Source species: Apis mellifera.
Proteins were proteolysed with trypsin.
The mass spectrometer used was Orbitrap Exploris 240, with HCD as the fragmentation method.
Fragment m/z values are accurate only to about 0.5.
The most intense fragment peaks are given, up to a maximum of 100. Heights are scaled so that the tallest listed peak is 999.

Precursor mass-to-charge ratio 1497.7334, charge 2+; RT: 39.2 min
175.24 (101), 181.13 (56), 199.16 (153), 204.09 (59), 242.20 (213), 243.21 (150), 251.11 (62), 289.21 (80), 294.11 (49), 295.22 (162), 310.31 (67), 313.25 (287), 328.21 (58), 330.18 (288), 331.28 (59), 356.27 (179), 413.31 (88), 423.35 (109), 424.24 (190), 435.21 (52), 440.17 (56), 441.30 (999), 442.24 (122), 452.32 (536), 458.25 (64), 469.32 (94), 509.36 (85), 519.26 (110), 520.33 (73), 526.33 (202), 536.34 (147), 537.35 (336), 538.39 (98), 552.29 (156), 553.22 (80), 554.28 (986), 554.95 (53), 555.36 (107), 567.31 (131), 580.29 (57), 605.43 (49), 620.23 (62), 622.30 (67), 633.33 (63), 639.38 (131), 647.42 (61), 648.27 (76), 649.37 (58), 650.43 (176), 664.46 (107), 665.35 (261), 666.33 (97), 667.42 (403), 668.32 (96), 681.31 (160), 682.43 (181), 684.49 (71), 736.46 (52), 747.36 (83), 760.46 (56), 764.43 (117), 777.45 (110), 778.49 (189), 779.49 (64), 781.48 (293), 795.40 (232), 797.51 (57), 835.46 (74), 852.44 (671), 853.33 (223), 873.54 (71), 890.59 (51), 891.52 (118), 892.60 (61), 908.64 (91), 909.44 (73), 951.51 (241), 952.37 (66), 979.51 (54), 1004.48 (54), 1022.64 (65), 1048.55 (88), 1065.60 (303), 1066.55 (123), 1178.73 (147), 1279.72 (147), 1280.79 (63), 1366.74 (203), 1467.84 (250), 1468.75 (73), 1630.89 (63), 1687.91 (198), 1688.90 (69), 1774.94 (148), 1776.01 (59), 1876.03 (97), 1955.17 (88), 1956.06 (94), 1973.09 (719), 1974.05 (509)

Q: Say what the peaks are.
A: y1 +R (175.24); y2 +N (289.21); y3 +Y (452.32); y4 +D (567.31); y5 +N (681.31); y6 +N (795.40); y7 +G (852.44); y8 +V (951.51); y9 +N (1065.60); y10 +L (1178.73); y11 +T (1279.72); y12 +S (1366.74); y13 +T (1467.84); y14 +Y (1630.89); y15 +G (1687.91); y16 +S (1774.94); y17 +T (1876.03); y18 +P (1973.09); b2 +LQ (242.20); b5 +PTN (554.28); b6 +Q (682.43); b8 +LI (908.64); b9 +N (1022.64); y3-NH3 (435.21); y9-NH3 (1048.55); b4-NH3 (423.35); b5-H2O (536.34); b5-NH3 (537.35); b6-H2O (664.46); b6-NH3 (665.35); b7-NH3 (778.49); b8-H2O (890.59); b8-NH3 (891.52); b9-H2O (1004.48); a5 (526.33); y6-H2O or b7-H2O (777.45); b5-NH3 iso1 (538.39); b6-NH3 iso1 (666.33); b7-NH3 iso1 (779.49); y7 iso1 (853.33); b8-NH3 iso1 (892.60); y8 iso1 (952.37); y9 iso1 (1066.55); y11 iso1 (1280.79); y13 iso1 (1468.75); y15 iso1 (1688.90); y16 iso1 (1776.01); y18 iso1 (1974.05)

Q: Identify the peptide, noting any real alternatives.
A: LQPTNQLINPTSGYTSTLNVGNNDYNR, probability 98%

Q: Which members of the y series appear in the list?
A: y1, y2, y3, y4, y5, y6, y7, y8, y9, y10, y11, y12, y13, y14, y15, y16, y17 and y18.

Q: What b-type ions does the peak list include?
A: b2, b5, b6, b8 and b9.

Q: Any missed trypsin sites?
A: Zero.

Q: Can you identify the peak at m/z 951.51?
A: The peak at m/z 951.51 is y8: the last 8 residues (VGNNDYNR), charge 1+.